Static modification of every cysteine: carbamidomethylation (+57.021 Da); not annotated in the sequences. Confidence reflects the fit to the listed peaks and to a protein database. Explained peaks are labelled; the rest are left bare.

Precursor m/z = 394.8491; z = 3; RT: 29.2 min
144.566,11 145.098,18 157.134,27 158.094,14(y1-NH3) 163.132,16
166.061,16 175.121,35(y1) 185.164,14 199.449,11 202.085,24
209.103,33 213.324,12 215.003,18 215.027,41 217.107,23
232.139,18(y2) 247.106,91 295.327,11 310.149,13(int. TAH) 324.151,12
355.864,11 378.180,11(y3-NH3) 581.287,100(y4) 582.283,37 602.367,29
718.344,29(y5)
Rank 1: EYTAHWYGR
Reliability: confident, 98%
Mods: none; Molecular formula: C55H71N15O15; Mass error: +0.1 ppm; Matched intensity: 33%; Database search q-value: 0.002; Protein: Transketolase (tkt, P9WG25); Location: 425-433; Protein's organism: Mycobacterium tuberculosis; Order taken from the database: E1-A4, W6-Y7

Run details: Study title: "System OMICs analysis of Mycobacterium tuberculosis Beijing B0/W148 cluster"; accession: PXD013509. Source species: Mycobacterium tuberculosis. The sample: material: cells; medium: Middlebrook 7H9 with OADC; extract: whole-cell lysate, in-gel trypsin digest. For digestion, trypsin was used. Tandem mass spectra were obtained on Q Exactive.